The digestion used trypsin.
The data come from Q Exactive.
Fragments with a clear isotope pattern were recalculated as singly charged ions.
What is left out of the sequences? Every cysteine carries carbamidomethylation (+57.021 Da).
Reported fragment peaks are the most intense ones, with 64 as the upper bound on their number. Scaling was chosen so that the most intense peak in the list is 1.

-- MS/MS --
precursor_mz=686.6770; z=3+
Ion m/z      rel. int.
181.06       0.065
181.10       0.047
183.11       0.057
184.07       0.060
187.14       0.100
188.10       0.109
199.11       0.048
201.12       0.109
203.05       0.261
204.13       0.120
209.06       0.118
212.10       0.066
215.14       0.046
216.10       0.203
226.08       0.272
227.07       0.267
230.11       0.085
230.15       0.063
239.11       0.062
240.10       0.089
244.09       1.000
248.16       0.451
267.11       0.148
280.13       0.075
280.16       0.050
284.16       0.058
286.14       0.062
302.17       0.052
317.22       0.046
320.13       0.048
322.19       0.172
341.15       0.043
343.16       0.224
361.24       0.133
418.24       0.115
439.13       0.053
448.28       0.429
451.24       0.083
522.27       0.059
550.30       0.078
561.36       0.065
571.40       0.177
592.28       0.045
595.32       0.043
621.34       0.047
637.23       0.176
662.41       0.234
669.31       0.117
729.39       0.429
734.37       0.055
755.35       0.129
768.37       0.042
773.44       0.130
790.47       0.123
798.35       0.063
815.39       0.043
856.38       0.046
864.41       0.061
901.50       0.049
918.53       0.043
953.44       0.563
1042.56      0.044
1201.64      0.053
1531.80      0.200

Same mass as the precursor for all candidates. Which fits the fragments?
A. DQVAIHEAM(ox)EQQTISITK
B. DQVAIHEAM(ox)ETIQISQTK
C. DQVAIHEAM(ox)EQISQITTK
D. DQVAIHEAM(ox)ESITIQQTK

DQVAIHEAM(ox)EQQTISITK, labeled A. Matches (b and y ions) = 10 for A, 5 for B, 6 for C and 5 for D.

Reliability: firm, 99%
Peak identities:
- 183.11: internal-IS-18
- 187.14: internal-TI-28
- 201.12: internal-IS
- 212.10: internal-QT-18
- 215.14: internal-TI
- 216.10: a2
- 226.08: b2-18
- 227.07: b2-17
- 230.11: internal-QT
- 230.15: y2-18
- 239.11: internal-HE-28
- 244.09: b2
- 248.16: y2
- 267.11: internal-HE
- 284.16: internal-TIS-18
- 302.17: internal-TIS
- 322.19: internal-AIH
- 343.16: b3
- 361.24: y3
- 448.28: y4
- 561.36: y5
- 662.41: y6
- 773.44: y7-17
- 790.47: y7
- 864.41: b8
- 901.50: y8-17
- 918.53: y8
- 1201.64: y11-64